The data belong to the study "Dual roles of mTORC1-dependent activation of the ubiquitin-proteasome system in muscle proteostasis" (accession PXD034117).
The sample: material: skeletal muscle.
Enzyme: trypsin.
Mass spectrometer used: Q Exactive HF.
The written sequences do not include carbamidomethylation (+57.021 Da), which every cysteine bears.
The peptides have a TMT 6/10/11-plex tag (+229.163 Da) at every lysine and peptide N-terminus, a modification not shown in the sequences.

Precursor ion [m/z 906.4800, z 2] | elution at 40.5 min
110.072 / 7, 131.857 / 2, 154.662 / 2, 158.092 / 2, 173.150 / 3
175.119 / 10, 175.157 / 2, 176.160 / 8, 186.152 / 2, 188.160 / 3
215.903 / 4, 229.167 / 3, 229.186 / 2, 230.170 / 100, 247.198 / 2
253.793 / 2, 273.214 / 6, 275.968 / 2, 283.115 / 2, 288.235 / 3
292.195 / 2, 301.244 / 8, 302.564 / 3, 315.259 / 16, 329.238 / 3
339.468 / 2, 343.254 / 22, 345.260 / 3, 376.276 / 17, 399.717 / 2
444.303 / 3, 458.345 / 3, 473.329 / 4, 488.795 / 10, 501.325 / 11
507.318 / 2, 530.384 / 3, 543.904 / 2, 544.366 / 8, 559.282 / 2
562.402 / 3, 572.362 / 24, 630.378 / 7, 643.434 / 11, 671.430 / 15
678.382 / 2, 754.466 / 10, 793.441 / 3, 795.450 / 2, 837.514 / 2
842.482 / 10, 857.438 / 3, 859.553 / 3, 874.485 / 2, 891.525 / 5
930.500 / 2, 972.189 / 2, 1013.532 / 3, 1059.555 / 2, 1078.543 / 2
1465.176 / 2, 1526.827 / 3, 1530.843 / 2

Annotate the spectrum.
376.276 y1 +K | 857.438 y5 | 343.254 b1 +L | 444.303 b2 +T | 501.325 b3 +G | 572.362 b4 +A | 671.430 b5 +V | 630.378 y4-CH4SO | 793.441 y5-CH4SO | 930.500 y6-CH4SO | 754.466 b6-CH4SO | 891.525 b7-CH4SO | 315.259 a1 | 473.329 a3 | 544.366 a4 | 643.434 a5 | 874.485 parent-CH4SO++ | 110.072 imm H | 230.170 tag ion

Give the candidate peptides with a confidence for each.
LTGAVM(+15.99)HYGNM(+15.99)K (probable)

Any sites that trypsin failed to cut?
No site was missed.

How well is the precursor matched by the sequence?
The mass error is -1.2 ppm, as the calculated m/z is 906.4811.

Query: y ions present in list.
y1 and y5.

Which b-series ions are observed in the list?
b1, b2, b3, b4 and b5.